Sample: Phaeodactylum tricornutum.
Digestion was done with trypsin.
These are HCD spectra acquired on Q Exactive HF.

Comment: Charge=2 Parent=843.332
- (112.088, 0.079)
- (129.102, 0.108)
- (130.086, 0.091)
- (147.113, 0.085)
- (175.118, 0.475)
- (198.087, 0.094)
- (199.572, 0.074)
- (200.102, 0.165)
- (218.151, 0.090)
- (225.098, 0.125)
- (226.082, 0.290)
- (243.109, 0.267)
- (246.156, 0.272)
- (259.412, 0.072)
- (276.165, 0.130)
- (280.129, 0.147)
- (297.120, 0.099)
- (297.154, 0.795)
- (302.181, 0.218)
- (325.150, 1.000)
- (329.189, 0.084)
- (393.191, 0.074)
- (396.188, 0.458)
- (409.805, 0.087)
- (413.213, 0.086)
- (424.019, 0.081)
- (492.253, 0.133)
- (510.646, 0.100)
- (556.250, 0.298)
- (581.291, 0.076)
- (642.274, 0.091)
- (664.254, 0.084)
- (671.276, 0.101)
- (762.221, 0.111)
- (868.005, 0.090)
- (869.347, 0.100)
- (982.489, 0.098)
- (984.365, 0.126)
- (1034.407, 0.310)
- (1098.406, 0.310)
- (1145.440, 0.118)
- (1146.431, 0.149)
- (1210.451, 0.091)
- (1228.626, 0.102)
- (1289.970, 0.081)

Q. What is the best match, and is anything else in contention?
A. (-17.03)-QNVAQNDDM(+15.99)DYM(+15.99)AR (0.99)

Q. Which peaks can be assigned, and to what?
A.
325.15,b3
297.15,a3
175.12,y1
396.19,b4
1098.41,y9-CH4SO
556.25,y4
226.08,b2
246.16,y2
243.11,int. QN
200.10,int. AQ
492.25,y4-CH4SO
984.37,y8-CH4SO
671.28,y5
869.35,y7-CH4SO
198.09,a2
413.21,int. NVAQ
112.09,immonium R-NH3
393.19,y3

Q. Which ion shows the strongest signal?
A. m/z 325.150, ion b3, the first 3 residues (QNV), charge 1+.

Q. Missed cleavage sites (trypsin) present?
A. There are none.

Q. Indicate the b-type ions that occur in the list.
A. b2, b3 and b4.